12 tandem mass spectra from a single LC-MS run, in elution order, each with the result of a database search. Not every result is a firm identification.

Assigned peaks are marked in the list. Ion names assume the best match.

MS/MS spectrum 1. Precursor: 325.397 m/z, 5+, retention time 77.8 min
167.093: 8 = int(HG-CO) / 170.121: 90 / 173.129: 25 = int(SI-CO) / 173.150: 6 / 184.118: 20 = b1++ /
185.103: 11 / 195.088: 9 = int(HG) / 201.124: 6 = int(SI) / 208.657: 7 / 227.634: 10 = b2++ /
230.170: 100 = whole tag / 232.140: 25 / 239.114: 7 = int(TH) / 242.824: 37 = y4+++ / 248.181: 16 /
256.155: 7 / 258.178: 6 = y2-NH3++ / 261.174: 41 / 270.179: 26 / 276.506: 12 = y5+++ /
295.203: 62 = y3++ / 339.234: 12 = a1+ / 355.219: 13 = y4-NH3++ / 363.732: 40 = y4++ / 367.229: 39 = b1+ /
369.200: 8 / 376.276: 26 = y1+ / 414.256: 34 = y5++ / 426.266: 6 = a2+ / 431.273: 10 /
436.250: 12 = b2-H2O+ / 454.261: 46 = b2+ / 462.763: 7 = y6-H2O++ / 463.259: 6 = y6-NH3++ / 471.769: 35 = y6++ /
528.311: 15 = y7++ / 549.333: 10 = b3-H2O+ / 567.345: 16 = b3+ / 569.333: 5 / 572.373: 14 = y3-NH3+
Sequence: (tmt)-HSILDTHGRK(tmt) with an M+1 precursor [99%]
Modified residues: a TMT 6/10/11-plex tag on the N-terminus and a TMT 6/10/11-plex tag on K10 | Monoisotopic mass: 1620.9466 Da | Matched intensity: 72% | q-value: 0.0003 | Protein's organism: Homo sapiens

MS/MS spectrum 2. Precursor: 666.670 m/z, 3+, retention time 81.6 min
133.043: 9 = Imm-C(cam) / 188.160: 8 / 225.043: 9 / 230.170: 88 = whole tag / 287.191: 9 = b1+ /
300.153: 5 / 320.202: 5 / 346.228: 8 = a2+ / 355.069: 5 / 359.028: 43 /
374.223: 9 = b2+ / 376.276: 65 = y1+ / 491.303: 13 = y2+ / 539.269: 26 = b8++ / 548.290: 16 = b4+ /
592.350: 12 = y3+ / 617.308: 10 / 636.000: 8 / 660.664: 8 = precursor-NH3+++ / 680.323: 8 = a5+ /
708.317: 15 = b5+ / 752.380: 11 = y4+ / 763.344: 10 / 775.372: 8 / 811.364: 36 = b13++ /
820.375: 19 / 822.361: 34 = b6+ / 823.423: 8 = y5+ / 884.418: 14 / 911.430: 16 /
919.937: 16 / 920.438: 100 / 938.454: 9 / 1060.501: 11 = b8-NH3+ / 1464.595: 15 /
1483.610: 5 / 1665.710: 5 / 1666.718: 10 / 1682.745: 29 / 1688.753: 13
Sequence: (tmt)-GSSSC(cam)NVRPAC(cam)TDK(tmt) with an M+1 precursor [99%]
Modified residues: a TMT 6/10/11-plex tag on the N-terminus, carbamidomethylation on C5, carbamidomethylation on C11 and a TMT 6/10/11-plex tag on K14 | Monoisotopic mass: 1995.9872 Da | Matched intensity: 52% | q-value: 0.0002 | Protein's organism: Homo sapiens

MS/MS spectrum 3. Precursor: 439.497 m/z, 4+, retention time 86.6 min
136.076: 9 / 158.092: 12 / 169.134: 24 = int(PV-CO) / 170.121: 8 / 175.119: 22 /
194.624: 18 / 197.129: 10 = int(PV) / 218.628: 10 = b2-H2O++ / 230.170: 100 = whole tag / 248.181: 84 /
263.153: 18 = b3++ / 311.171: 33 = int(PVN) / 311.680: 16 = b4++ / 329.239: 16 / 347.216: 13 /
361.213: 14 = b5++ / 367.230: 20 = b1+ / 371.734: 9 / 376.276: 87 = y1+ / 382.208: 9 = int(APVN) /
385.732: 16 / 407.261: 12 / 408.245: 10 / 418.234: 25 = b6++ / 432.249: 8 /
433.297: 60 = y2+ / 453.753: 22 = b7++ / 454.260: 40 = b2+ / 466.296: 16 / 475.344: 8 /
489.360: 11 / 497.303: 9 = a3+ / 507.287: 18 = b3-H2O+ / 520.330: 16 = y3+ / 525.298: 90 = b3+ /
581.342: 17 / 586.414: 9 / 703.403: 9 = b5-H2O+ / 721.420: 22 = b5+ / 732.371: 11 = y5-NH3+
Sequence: (tmt)-HSAPVNAVDNSGK(tmt) with an M+1 precursor [99%]
Modified residues: a TMT 6/10/11-plex tag on the N-terminus and a TMT 6/10/11-plex tag on K13 | Monoisotopic mass: 1752.9524 Da | Matched intensity: 69% | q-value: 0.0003 | Protein's organism: Homo sapiens

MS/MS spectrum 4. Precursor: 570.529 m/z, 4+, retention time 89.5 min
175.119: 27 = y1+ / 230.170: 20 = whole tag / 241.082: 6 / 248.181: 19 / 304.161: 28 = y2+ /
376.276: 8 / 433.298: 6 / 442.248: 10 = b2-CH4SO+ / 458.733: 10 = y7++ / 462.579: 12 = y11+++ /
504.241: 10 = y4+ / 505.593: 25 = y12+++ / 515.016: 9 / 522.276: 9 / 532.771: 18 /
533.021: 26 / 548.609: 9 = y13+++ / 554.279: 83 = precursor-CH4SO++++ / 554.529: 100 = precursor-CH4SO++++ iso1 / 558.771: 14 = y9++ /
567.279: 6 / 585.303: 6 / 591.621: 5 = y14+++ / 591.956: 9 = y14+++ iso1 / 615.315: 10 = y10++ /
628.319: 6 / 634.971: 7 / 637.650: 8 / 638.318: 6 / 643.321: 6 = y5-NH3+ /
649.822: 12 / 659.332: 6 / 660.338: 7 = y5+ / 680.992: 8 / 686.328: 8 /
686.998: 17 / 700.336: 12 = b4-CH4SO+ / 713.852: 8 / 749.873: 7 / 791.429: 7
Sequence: (tmt)-M(ox)EEEERLAEQQRAEER with an M+1 precursor [99%]
Modified residues: a TMT 6/10/11-plex tag on the N-terminus and oxidation on M1 | Monoisotopic mass: 2277.0858 Da | Matched intensity: 65% | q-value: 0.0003 | Protein's organism: Homo sapiens

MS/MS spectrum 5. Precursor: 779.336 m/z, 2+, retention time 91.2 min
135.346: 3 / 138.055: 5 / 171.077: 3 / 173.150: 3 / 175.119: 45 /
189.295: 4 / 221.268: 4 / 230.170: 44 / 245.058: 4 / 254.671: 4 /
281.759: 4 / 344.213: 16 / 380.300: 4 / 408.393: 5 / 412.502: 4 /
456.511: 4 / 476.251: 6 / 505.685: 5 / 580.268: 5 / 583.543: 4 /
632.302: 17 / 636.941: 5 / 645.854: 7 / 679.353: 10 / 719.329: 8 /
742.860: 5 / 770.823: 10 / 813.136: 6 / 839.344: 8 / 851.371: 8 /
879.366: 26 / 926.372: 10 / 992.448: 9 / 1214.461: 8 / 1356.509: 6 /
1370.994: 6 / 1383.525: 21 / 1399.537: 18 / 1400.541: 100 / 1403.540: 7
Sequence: no confident match

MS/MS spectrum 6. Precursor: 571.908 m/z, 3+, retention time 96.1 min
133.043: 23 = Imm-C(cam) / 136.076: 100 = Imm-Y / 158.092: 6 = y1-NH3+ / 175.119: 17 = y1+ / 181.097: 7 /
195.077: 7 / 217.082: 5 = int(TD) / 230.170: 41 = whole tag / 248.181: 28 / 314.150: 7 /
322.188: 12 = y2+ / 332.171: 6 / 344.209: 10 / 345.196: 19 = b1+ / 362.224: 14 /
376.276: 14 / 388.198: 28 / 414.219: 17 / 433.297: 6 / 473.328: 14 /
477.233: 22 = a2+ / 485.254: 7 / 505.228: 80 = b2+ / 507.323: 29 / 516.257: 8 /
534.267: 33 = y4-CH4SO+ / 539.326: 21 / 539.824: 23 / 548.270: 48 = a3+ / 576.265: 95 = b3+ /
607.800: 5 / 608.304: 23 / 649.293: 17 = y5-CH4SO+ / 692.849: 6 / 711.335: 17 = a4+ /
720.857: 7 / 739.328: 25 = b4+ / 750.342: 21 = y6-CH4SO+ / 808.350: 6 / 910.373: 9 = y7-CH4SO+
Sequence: (tmt)-DC(cam)AYC(cam)TDEM(ox)FR with an M+1 precursor [90%]
Modified residues: a TMT 6/10/11-plex tag on the N-terminus, carbamidomethylation on C2, carbamidomethylation on C5 and oxidation on M9 | Monoisotopic mass: 1711.6843 Da | Matched intensity: 67% | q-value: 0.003 | Protein's organism: Homo sapiens

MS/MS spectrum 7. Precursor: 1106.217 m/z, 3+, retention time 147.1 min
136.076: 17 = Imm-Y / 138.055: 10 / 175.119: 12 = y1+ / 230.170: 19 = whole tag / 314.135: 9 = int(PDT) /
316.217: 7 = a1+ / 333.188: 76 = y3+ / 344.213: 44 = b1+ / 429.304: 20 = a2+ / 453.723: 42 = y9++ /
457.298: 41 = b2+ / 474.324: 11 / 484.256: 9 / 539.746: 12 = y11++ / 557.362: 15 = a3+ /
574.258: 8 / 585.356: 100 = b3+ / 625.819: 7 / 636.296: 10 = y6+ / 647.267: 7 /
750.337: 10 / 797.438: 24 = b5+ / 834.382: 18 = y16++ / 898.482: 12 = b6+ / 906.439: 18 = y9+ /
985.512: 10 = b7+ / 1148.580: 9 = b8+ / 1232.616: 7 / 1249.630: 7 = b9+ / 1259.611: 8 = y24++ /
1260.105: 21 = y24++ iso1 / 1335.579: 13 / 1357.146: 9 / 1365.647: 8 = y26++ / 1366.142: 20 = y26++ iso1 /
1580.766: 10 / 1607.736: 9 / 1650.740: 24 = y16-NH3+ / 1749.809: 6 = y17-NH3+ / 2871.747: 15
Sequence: (tmt)-NLQPDTSYTVTVVPVYTEGDGGRTSDTGR with an M+2 precursor [99%]
Modified residues: a TMT 6/10/11-plex tag on the N-terminus | Monoisotopic mass: 3313.6265 Da | Matched intensity: 83% | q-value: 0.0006 | Protein's organism: Homo sapiens

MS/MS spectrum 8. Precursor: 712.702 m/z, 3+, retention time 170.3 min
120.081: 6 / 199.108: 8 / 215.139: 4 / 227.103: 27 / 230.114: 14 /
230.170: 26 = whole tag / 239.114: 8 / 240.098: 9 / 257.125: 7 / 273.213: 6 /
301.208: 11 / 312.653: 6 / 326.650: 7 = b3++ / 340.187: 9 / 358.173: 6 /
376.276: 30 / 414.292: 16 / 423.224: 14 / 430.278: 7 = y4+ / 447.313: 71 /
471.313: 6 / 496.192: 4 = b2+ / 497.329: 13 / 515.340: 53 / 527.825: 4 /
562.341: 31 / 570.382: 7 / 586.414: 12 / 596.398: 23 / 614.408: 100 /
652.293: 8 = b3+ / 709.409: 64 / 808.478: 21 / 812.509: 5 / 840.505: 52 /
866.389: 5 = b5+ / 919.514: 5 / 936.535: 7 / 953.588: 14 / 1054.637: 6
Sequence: (tmt)-C(triox)DRVDQLTAQLADLAAR [35%]; else none of these [65%]

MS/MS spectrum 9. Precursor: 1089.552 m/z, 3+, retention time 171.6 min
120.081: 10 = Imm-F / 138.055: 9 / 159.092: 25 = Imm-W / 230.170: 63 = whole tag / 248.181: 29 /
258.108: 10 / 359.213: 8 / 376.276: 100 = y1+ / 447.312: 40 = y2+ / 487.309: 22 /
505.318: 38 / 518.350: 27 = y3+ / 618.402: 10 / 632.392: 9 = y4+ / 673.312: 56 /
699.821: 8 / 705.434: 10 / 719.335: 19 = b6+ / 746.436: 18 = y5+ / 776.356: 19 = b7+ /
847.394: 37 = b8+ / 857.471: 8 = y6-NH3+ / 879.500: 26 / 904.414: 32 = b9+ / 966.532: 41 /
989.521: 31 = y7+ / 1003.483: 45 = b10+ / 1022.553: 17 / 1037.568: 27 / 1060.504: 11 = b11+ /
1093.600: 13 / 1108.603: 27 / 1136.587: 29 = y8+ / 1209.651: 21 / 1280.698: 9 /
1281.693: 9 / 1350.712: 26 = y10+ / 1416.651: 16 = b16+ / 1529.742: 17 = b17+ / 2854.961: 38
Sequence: (tmt)-SGGC(cam)GAGAGVGGGNGALTWVTLFDQNNAAK(tmt) with an M+1 precursor [99%]
Modified residues: a TMT 6/10/11-plex tag on the N-terminus, carbamidomethylation on C4 and a TMT 6/10/11-plex tag on K30 | Monoisotopic mass: 3264.6352 Da | Matched intensity: 57% | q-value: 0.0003 | Protein's organism: Homo sapiens

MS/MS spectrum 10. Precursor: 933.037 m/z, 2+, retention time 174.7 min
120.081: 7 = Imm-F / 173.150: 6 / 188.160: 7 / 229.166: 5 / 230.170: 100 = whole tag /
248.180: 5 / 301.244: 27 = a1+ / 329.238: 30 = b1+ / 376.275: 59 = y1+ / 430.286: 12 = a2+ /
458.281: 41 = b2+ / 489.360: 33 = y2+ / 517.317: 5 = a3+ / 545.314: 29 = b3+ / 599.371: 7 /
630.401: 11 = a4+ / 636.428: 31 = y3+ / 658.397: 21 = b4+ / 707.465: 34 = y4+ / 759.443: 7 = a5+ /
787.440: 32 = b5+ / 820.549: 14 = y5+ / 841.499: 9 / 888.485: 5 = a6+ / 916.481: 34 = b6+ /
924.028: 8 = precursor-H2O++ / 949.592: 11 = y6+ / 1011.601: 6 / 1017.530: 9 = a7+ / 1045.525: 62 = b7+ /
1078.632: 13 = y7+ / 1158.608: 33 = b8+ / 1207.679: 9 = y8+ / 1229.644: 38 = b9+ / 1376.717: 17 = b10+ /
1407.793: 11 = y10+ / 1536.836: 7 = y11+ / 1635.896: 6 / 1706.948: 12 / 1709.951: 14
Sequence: (tmt)-VESLQ(deam)EEIAFLK(tmt) [99%]
Modified residues: a TMT 6/10/11-plex tag on the N-terminus, deamidation on Q5 and a TMT 6/10/11-plex tag on K12 | Monoisotopic mass: 1864.0599 Da | Matched intensity: 91% | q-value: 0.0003 | Protein's organism: Homo sapiens

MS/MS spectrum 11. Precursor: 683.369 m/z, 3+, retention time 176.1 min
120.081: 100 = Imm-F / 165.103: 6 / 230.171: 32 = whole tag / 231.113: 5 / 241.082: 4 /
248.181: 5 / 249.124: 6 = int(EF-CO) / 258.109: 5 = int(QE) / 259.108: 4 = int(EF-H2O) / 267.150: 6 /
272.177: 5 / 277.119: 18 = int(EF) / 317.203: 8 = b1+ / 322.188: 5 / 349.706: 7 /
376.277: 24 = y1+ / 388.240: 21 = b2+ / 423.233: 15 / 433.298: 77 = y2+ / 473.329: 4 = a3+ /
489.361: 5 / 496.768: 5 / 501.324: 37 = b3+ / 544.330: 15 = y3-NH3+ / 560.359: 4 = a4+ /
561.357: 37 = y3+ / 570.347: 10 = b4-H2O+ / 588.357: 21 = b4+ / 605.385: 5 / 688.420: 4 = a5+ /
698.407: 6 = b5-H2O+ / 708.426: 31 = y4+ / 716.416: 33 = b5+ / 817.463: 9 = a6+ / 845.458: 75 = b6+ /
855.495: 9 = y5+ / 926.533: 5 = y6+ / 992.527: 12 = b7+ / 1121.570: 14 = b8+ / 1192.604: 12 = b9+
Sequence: (tmt)-SALSQEFEAFFQGK(tmt) with an M+1 precursor [99%]
Modified residues: a TMT 6/10/11-plex tag on the N-terminus and a TMT 6/10/11-plex tag on K14 | Monoisotopic mass: 2046.0828 Da | Matched intensity: 90% | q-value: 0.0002 | Protein's organism: Homo sapiens

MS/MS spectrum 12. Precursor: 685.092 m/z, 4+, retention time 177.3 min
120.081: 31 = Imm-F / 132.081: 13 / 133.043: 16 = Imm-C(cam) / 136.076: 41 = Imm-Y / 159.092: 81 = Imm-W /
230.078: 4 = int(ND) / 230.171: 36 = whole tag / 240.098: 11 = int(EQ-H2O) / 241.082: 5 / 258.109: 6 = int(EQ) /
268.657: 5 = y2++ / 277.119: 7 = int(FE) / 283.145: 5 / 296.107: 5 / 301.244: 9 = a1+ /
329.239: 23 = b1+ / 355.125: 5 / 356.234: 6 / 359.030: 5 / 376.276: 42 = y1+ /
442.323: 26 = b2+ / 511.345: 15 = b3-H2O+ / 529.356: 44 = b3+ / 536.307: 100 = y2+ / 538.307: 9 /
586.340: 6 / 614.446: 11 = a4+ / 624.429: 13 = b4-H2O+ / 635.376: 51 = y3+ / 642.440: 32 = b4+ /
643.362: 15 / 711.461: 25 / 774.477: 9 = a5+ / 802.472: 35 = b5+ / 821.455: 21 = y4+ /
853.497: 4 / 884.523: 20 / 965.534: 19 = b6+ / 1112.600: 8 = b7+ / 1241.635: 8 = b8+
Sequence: (tmt)-VISIC(cam)YFEQENDWWVC(cam)K(tmt) with an M+3 precursor [95%]
Modified residues: a TMT 6/10/11-plex tag on the N-terminus, carbamidomethylation on C5, carbamidomethylation on C16 and a TMT 6/10/11-plex tag on K17 | Monoisotopic mass: 2733.3337 Da | Matched intensity: 85% | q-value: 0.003 | Protein's organism: Homo sapiens

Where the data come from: The material is from Homo sapiens. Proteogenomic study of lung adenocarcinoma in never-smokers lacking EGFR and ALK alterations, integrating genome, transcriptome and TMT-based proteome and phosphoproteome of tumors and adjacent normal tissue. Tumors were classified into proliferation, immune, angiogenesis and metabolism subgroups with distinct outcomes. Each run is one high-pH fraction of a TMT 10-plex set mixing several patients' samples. Recorded for this sample: material: lung tissue; clinical group: never-smoker lung adenocarcinoma without EGFR or ALK alteration; extract: tryptic peptides, high-pH reversed-phase fraction, global proteome; fraction: 9. The peptides result from digestion with trypsin. MS instrument: Q Exactive | fragmentation: HCD.